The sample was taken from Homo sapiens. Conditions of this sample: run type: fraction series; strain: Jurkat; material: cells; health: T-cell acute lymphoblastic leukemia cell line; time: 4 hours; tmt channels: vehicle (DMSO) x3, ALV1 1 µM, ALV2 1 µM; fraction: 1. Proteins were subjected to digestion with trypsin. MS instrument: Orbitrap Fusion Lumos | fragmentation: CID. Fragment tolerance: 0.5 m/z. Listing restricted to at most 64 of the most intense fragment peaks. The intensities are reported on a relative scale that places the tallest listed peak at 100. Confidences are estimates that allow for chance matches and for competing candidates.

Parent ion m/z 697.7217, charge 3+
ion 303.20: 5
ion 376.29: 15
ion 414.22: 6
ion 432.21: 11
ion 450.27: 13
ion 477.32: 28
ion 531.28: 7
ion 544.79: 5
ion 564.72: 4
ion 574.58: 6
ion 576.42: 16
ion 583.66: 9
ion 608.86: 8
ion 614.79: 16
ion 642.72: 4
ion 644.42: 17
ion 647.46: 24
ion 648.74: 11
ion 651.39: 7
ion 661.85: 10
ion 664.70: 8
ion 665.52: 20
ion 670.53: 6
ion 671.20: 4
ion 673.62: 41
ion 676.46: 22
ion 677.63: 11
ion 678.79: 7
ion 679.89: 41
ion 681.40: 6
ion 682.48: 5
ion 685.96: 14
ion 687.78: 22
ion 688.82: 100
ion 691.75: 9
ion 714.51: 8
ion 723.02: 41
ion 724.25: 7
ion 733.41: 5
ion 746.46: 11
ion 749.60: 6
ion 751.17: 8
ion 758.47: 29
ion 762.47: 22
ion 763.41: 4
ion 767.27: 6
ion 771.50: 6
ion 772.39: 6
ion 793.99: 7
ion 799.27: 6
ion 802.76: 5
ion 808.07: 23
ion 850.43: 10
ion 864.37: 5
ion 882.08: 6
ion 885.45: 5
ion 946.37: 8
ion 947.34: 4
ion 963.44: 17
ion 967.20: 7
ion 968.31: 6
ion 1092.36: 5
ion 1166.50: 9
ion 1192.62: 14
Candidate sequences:
#1 (+229.16)-VSTIGYLNDHDAVTK(+229.16)	confident, 99%
Modified residues: a TMT 6/10/11-plex tag on the N-terminus and a TMT 6/10/11-plex tag on K15 | Calculated mass: 2090.1414 Da | Backbone bonds with an ion: 9 of 14 | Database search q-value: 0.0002 | From protein: Transcription factor SOX-5 (SOX5, P35711) | Species: Homo sapiens | Order taken from the database: S2-Y6, N8-D9
Peak assignments: 376.29 (y1), 450.27 (y6++), 477.32 (y2), 564.72 (y8++), 576.42 (y3), 647.46 (y4), 665.52 (b10++), 691.75 (prec-H2O+++), 723.02 (b11++), 758.47 (b12++), 762.47 (y5), 763.41 (y5 iso1), 808.07 (b13++), 850.43 (b6), 882.08 (y14++), 963.44 (b7), 1192.62 (b9)